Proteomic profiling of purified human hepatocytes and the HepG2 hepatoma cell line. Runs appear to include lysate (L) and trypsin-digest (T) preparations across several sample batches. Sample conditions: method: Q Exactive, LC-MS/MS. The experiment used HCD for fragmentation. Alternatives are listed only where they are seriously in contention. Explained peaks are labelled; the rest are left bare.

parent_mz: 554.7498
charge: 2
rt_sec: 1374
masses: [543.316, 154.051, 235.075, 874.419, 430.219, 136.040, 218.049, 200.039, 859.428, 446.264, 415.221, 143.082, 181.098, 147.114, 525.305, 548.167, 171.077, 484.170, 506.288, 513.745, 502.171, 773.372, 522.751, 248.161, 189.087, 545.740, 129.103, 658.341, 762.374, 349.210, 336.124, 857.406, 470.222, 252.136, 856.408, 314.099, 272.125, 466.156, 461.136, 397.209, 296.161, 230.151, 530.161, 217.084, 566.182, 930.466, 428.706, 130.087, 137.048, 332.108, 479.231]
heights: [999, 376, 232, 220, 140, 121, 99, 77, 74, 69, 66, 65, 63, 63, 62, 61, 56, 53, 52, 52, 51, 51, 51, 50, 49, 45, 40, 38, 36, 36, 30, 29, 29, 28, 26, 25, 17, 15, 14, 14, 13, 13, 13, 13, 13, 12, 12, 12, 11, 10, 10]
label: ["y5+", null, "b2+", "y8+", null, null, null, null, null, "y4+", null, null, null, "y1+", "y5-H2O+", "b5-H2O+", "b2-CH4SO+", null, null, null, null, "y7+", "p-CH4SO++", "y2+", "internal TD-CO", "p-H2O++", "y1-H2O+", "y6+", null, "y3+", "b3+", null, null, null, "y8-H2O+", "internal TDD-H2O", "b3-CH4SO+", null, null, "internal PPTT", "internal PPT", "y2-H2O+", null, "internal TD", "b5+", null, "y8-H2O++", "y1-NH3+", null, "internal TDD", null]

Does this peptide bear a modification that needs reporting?
Yes (oxidation on M2).

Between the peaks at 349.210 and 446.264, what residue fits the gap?
Gap of 97.054 observed, consistent with residue mass 97.053 for proline (P).

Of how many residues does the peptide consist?
It contains 10 residues.

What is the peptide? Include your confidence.
* SM[Oxidation]TDDPPTTK 99%

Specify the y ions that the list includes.
y1, y2, y3, y4, y5, y6, y7 and y8.

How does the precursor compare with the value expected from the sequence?
With a calculated m/z of 554.7450, the error comes to +8.7 ppm.